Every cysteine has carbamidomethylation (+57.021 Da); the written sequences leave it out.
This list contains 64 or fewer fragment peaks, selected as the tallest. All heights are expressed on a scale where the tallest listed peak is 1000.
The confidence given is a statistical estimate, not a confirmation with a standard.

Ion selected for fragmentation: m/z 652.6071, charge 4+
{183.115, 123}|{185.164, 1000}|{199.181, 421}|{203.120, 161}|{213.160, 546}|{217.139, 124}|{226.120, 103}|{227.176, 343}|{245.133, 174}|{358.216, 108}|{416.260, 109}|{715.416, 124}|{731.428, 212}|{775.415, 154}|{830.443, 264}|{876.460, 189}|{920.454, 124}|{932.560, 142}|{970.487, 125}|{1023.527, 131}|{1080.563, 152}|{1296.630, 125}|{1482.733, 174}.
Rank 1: VLILMVVDNKWTDHIDALDQLR
ID confidence: fairly high, 90%
Modifications: none
Monoisotopic mass: 2606.3890 Da
Precursor error: +3.9 ppm
Cleavages seen: 8 of 21
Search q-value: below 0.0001
Protein match: Protein translocase subunit SecA (secA, Q8DSF0)
Species: Streptococcus mutans
Residues the ladder does not order: V1-L2, I3-V7, D8-K10, T12-D13, H14-I15, A17-D19, Q20-R22
Annotated peaks:
| m/z | ion |
|---|---|
| 185.164 | a2 |
| 199.181 | internal-LI-CO |
| 213.160 | b2 |
| 217.139 | internal-LM-CO |
| 227.176 | internal-LI |
| 245.133 | internal-LM |
| 358.216 | internal-ILM |
| 416.260 | y3 |
| 715.416 | y6 |
| 830.443 | y7 |
| 920.454 | y15²⁺ |
| 1080.563 | y9 |
| 1296.630 | y11 |
| 1482.733 | y12 |

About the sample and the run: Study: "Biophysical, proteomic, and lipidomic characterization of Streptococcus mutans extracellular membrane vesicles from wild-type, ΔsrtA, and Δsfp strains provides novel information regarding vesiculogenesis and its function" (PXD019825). organism=Streptococcus mutans serotype C. Recorded for this sample: material: cytoplasmic membrane; medium: Terleckyj defined medium; genotype: srtA deletion. For digestion, trypsin was used. Recorded on Q Exactive HF.